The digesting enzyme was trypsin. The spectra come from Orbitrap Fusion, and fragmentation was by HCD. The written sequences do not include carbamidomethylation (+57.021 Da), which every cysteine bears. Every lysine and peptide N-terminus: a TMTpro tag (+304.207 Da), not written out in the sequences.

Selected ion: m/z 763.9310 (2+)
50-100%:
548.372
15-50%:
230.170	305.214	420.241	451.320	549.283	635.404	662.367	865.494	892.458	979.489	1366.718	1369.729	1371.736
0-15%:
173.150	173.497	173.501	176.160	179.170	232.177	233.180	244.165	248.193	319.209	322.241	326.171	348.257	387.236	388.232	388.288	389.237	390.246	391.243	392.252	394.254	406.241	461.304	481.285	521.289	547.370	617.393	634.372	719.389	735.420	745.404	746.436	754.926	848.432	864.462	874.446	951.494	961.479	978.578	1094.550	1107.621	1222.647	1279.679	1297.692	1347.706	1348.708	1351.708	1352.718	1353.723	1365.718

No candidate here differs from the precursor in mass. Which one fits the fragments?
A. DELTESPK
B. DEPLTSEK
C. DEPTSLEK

A
Matched b and y fragment ions: 11 for A, 5 for B and 5 for C.

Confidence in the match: very high
Fragment ions: cleaved tag 305.214; b1 420.241; y1 451.320; y6-NH3++ 481.285; a2 521.289; y2 548.372; b2 549.283; y3-H2O 617.393; a3 634.372; y3 635.404; b3 662.367; b4-H2O 745.404; y4-H2O 746.436; precursor-H2O++ 754.926; a5 864.462; y5 865.494; b5-H2O 874.446; b5 892.458; a6 951.494; b6-H2O 961.479; y6 978.578; b6 979.489; y7 1107.621